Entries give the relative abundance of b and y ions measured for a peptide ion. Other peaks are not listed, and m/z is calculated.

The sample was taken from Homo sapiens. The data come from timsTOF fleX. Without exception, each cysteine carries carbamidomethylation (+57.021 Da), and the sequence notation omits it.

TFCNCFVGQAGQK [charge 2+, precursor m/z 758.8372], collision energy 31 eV
1268.5510 [34] y11,
1242.5031 [32] b11,
1185.4816 [36] b10,
1114.4445 [40] b9,
1108.5204 [58] y10,
994.4775 [32] y9,
986.3859 [37] b8,
929.3644 [46] b7,
834.4468 [36] y8,
830.2960 [53] b6,
687.3784 [57] y7,
683.2276 [53] b5,
588.3100 [100] y6,
531.2885 [51] y5,
523.1970 [49] b4,
409.1540 [37] b3,
403.2299 [73] y4,
332.1928 [64] y3

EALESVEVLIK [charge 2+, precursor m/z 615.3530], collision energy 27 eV
1083.5933 [19] b10,
1029.6190 [17] y9,
916.5350 [76] y8,
787.4924 [100] y7,
601.3920 [40] y5,
443.2137 [83] b4

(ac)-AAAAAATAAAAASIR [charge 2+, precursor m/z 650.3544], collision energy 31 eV
1115.6167 [22] y13,
1044.5796 [37] y12,
973.5425 [47] y11,
902.5054 [35] y10,
854.4366 [21] b11,
831.4683 [72] y9,
783.3995 [25] b10,
730.4206 [29] y8,
712.3624 [46] b9,
659.3835 [100] y7,
641.3253 [21] b8,
588.3464 [35] y6,
570.2882 [39] b7,
517.3093 [26] y5,
469.2405 [33] b6,
446.2722 [42] y4,
398.2034 [68] b5,
375.2350 [30] y3,
327.1663 [95] b4,
256.1292 [68] b3

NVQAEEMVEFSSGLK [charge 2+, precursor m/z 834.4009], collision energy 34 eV
1521.6890 [12] b14,
1454.6832 [12] y13,
1408.6050 [16] b13,
1326.6246 [31] y12,
1264.5514 [14] b11,
1255.5875 [22] y11,
1177.5194 [25] b10,
1126.5449 [19] y10,
1030.4509 [27] b9,
997.5023 [21] y9,
901.4084 [32] b8,
866.4618 [100] y8,
802.3400 [38] b7,
767.3934 [66] y7,
671.2995 [42] b6,
638.3508 [63] y6,
542.2569 [86] b5,
491.2824 [38] y5,
413.2143 [34] b4,
404.2504 [22] y4,
342.1772 [54] b3,
317.2183 [18] y3,
214.1186 [16] b2

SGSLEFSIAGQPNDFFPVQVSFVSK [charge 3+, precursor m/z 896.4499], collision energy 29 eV
1288.6168 [46] b13,
1284.6987 [67] y11,
1137.6302 [73] y10,
1107.5652 [78] y20^2,
1077.5211 [61] b11,
990.5618 [93] y9,
949.4625 [30] b10,
933.9729 [66] y17^2,
898.4543 [82] y16^2,
893.5091 [43] y8,
892.4411 [22] b9,
821.4039 [12] b8,
805.9143 [92] y14^2,
794.4407 [36] y7,
666.3821 [51] y6,
621.2878 [29] b6,
569.3188 [100] y10^2,
567.3137 [74] y5,
495.7846 [55] y9^2,
480.2816 [25] y4

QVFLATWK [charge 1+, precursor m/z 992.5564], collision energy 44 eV
846.4509 [94] b7,
765.4294 [81] y6,
660.3715 [77] b6,
618.3610 [49] y5,
559.3239 [57] b5,
505.2769 [100] y4,
488.2867 [69] b4,
434.2398 [81] y3,
375.2027 [68] b3

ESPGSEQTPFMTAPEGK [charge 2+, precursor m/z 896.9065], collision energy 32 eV
1576.7312 [34] y15,
1363.5835 [8] b13,
1335.6249 [58] y12,
1191.4987 [63] b11,
1078.5238 [69] y10,
1060.4581 [10] b10,
977.4761 [68] y9,
816.3370 [51] b8,
733.3549 [7] y7,
715.2893 [54] b7,
602.3144 [69] y6,
587.2308 [39] b6,
501.2668 [43] y5,
430.2296 [100] y4,
371.1561 [10] b4,
333.1768 [61] y3